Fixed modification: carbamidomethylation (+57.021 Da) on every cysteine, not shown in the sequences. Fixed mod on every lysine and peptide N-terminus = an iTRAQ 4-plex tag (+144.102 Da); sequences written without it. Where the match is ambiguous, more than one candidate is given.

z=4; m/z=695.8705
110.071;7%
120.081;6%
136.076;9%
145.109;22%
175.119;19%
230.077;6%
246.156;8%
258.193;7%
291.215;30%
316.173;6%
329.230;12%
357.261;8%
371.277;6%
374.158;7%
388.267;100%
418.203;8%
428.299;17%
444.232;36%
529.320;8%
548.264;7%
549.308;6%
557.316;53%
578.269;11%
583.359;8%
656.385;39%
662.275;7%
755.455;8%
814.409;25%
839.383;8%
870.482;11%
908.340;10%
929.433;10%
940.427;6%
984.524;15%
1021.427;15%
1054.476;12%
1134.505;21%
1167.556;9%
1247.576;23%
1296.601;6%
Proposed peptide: NGQLVVDNLEINTYQCKDPK (90%)
PTMs: only the fixed ones | Formula: C112[13C]9H198N31[15N]3O38S | Theoretical neutral mass: 2779.4540 Da | Bonds covered: 9 of 19 | From protein: Glyceraldehyde-3-phosphate dehydrogenase, testis-specific (Gapdhs, Q64467) | Protein positions: 167-186 | Organism: Mus musculus | Order taken from the database: N1-G2, L9-D18
Peak labels:
* 291.215 = y1
* 388.267 = y2
* 316.173 = b2
* 444.232 = b3
* 557.316 = b4
* 656.385 = b5
* 755.455 = b6
* 870.482 = b7
* 984.524 = b8
* 529.320 = a4
* 230.077 = int. DN
* 548.264 = int. CKD
* 136.076 = Imm-Y
* 145.109 = whole tag

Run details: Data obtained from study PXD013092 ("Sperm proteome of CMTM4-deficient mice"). Sample from Mus musculus. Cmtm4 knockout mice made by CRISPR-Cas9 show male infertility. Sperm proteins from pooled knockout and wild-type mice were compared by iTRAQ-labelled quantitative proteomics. The sample: material: sperm; itraq mix: Cmtm4 knockout and wild type. The peptides result from digestion with trypsin. The mass spectrometer was Q Exactive.